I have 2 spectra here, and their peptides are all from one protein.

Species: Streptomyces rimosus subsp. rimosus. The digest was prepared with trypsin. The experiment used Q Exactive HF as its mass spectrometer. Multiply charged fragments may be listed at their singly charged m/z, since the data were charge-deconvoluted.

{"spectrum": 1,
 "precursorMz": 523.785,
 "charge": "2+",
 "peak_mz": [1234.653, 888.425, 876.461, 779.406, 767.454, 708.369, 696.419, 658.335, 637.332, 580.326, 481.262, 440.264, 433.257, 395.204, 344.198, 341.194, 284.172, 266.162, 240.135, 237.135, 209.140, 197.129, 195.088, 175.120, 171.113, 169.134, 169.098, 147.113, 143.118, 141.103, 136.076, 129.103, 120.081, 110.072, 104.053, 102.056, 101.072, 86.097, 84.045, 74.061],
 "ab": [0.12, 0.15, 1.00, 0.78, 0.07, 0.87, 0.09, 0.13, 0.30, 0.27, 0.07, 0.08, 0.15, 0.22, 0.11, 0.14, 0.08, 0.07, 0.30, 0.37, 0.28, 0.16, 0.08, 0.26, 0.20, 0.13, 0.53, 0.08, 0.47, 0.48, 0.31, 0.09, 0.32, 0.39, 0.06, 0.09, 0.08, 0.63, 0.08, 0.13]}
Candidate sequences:
1) AVPAALEGYR (99%)
Explained peaks: 175.120 y1 | 395.204 y3 | 637.332 y5 | 708.369 y6 | 779.406 y7 | 876.461 y8 | 171.113 b2 | 143.118 a2 | 141.103 internal PA-CO | 169.098 internal PA | 169.134 internal VP-CO | 197.129 internal VP | 240.135 internal PAA | 84.045 imm E-H2O | 86.097 imm L/I | 102.056 imm E | 136.076 imm Y

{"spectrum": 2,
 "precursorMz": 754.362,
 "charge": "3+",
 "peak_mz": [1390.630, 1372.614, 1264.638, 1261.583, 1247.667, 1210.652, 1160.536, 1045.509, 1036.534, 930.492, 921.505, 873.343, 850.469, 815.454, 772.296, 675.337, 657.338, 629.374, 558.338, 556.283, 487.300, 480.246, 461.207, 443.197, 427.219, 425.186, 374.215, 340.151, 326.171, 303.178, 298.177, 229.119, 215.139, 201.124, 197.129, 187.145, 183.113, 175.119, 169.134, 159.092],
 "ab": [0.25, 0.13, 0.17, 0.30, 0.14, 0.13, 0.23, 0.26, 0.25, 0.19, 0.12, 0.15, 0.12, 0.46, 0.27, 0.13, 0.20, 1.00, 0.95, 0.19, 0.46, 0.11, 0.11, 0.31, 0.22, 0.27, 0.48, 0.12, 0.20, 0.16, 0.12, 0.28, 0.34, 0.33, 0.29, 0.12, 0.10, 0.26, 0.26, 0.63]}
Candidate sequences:
1) EVMTITPVETDDDWAALAQR (99%)
Explained peaks: 175.119 y1 | 303.178 y2 | 374.215 y3 | 487.300 y4 | 558.338 y5 | 629.374 y6 | 815.454 y7 | 1045.509 y9 | 1160.536 y10 | 1261.583 y11 | 1390.630 y12 | 229.119 b2 | 461.207 b4 | 675.337 b6 | 1372.614 y12-H2O | 443.197 b4-H2O | 556.283 b5-H2O | 201.124 a2 | 169.134 internal PV-CO | 187.145 internal TI-CO | 197.129 internal PV | 215.139 internal TI | 298.177 internal TPV | 326.171 internal PVE | 427.219 internal TPVE | 159.092 imm W

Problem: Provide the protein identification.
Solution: DUF885 domain-containing protein (SRIMR7_37235, A0ABY3ZEA7).

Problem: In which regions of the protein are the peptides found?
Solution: EVMTITPVETDDDWAALAQR (119-138), AVPAALEGYR (141-150).

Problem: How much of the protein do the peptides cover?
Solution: 30/564 residues (5%).